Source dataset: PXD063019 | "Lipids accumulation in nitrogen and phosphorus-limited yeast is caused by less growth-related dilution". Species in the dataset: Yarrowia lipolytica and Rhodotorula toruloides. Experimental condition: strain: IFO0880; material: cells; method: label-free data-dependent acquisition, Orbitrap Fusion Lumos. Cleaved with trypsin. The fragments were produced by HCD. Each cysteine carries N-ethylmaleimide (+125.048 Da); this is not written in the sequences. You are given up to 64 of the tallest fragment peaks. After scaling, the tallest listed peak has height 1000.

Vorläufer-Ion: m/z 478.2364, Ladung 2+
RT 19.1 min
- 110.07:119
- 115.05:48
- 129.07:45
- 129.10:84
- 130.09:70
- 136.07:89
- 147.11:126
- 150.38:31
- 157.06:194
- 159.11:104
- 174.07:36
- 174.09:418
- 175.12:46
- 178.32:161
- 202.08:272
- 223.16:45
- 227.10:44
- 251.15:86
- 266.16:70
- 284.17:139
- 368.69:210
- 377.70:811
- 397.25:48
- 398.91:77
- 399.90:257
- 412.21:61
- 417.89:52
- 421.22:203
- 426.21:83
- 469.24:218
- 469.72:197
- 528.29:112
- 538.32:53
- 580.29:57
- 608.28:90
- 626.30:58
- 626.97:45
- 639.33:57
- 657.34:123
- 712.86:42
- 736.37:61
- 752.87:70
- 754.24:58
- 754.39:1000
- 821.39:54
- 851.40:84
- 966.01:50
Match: NSPEMIHK (confidence 99%)
PTMs: none
Error: -1.1 ppm
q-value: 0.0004
Measured neutral mass: 954.458 Da
Peptide ends: one end was not made by the enzyme
Peak assignments: 147.11 (y_1), 284.17 (y_2), 397.25 (y_3), 528.29 (y_4), 657.34 (y_5), 754.39 (y_6), 377.70 (y_6 2+), 421.22 (y_7 2+), 202.08 (b_2), 129.10 (y_1-H2O), 130.09 (y_1-NH3), 266.16 (y_2-H2O), 639.33 (y_5-H2O), 736.37 (y_6-H2O), 368.69 (y_6-H2O 2+), 412.21 (y_7-H2O 2+), 174.09 (a_2), 469.72 (precursor-NH3 2+), 223.16 (int IH-CO), 227.10 (int PE), 251.15 (int IH), 608.28 (int PEMIH), 110.07 (immonium H)